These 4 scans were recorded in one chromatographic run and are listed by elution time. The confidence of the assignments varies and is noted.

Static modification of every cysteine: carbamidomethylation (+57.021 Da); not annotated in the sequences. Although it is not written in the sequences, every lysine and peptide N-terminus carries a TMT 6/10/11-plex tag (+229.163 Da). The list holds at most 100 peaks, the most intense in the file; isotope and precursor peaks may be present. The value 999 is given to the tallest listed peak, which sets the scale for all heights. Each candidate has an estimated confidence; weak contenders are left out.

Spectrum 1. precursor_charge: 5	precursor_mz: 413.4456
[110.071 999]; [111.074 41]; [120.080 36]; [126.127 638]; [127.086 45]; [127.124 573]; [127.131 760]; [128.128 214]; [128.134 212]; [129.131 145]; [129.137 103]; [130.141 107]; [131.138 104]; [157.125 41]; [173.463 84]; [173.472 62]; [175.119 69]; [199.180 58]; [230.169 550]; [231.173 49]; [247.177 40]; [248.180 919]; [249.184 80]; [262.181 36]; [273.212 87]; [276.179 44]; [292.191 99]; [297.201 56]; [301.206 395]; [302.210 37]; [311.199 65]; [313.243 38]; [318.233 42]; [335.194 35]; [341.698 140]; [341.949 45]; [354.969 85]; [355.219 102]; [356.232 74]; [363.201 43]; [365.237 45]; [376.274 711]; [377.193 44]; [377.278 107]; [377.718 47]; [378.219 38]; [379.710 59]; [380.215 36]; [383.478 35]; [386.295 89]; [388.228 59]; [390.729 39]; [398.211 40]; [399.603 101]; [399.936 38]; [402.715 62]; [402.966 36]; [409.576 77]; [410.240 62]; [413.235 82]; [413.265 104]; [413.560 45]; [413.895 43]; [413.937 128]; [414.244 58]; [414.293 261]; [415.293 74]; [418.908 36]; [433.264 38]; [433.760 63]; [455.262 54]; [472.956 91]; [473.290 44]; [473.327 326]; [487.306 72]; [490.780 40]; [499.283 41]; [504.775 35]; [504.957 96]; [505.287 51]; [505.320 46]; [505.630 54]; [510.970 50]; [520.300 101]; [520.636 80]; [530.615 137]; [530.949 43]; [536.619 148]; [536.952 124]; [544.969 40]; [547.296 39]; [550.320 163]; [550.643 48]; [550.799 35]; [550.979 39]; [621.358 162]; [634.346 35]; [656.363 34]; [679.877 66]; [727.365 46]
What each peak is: no assignments
Candidate peptides: no confident match
Precursor neutral mass: 2062.192 Da

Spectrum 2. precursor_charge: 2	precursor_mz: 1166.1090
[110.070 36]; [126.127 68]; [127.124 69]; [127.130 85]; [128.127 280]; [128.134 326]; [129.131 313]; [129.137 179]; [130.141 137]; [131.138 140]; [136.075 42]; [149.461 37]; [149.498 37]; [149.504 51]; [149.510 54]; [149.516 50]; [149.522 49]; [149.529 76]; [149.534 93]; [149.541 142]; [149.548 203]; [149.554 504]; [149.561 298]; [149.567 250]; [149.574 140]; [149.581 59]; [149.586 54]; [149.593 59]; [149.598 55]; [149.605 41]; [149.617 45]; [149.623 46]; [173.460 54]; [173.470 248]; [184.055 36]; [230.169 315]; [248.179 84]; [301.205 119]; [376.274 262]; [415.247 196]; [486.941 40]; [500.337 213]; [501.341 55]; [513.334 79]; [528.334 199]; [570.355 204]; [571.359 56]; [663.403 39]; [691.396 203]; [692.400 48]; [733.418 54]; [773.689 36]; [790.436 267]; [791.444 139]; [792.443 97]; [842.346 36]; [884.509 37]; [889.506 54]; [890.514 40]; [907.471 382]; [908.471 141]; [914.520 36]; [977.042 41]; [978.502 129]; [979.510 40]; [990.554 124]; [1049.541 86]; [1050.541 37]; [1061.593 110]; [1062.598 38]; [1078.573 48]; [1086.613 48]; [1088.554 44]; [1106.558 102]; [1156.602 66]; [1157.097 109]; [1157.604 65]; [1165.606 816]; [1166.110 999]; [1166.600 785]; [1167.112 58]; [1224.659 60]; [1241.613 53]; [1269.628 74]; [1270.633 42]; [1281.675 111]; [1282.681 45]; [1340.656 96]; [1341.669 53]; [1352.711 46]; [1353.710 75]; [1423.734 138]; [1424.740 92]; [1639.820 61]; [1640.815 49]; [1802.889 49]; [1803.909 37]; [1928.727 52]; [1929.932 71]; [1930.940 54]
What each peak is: no assignments
Candidate peptides: no reliable match
Precursor neutral mass: 2330.203 Da

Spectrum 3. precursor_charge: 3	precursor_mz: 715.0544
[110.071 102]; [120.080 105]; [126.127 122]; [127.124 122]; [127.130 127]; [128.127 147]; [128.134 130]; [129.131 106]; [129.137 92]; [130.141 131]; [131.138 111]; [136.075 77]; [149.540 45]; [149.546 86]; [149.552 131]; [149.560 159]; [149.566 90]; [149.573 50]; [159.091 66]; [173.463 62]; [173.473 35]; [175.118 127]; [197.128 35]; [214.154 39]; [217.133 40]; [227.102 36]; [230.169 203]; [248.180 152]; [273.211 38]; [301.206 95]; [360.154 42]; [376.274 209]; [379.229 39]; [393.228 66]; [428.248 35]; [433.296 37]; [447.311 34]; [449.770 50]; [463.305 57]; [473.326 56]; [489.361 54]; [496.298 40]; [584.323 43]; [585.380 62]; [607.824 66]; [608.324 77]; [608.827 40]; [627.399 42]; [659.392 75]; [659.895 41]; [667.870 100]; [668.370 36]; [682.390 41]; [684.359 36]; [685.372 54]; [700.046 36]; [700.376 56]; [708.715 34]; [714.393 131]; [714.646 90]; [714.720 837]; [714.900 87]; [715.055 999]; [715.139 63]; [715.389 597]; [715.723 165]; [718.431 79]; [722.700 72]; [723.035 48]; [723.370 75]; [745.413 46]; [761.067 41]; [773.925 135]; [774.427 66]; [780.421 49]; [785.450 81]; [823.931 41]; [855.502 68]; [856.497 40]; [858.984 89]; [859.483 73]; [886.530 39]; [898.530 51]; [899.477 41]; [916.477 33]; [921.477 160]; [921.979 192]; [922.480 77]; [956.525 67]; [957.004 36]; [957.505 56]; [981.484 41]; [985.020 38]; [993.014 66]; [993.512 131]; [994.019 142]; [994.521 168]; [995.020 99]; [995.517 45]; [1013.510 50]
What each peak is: 376.274 is y1, 1013.510 is y6, 301.206 is b1, 273.211 is a1, 715.055 is prec^3, 120.080 is imm F, 136.075 is imm Y, 230.169 is whole tag, 126.127 is reporter, 127.124 is reporter, 127.130 is reporter, 128.127 is reporter, 128.134 is reporter, 129.131 is reporter, 129.137 is reporter, 130.141 is reporter, 131.138 is reporter, 715.389 is prec^3 iso1, 715.723 is prec^3 iso2
Candidate peptides:
* AVILAGGTMSPFDDYK | weak
Precursor neutral mass: 2142.141 Da

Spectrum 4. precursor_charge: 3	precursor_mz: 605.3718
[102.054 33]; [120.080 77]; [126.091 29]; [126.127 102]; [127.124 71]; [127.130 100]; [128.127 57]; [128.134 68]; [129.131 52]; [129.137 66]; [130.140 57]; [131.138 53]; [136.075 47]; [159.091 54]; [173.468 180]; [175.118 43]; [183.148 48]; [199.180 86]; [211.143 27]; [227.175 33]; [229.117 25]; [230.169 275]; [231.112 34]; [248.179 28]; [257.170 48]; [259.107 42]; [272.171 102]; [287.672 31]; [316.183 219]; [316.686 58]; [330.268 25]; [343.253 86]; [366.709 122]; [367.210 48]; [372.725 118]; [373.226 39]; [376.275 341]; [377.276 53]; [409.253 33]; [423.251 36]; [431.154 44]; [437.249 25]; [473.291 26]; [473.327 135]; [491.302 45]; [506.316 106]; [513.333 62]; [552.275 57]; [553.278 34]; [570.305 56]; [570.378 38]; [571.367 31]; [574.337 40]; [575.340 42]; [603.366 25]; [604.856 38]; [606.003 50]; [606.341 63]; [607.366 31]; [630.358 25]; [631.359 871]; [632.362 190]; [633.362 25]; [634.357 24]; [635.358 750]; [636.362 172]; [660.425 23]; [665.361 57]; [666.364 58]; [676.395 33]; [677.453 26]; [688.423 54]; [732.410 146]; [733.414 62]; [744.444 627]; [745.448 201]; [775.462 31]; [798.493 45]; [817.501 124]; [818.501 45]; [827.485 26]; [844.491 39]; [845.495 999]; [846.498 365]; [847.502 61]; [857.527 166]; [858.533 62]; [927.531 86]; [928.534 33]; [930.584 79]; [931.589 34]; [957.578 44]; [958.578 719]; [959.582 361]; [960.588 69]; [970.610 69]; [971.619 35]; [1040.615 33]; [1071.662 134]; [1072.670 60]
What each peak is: 175.118 is y1, 844.491 is y7, 957.578 is y8, 343.253 is b1, 744.444 is b5, 857.527 is b6, 970.610 is b7, 159.091 is imm W, 230.169 is whole tag, 126.127 is reporter, 127.124 is reporter, 127.130 is reporter, 128.127 is reporter, 128.134 is reporter, 129.131 is reporter, 129.137 is reporter, 130.140 is reporter, 131.138 is reporter, 745.448 is b5 iso1, 858.533 is b6 iso1, 971.619 is b7 iso1
Candidate peptides:
* ISSLNILLTAVVWR | very weak
* ISSNLILLTAVVWR | very weak
Two adjacent residues could be the other way round.
Precursor neutral mass: 1813.094 Da

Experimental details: In terms of species, the sample is from Thermochaetoides thermophila. Sample details: strain: CGMCC 3.17990; material: mycelium; medium: CCM medium; time: 3 days growth; temperature: 30, 50 and 55 °C mixed in one TMT set; fraction: 11. Digestion: trypsin. Instrument: Q Exactive Plus (fragmentation by HCD).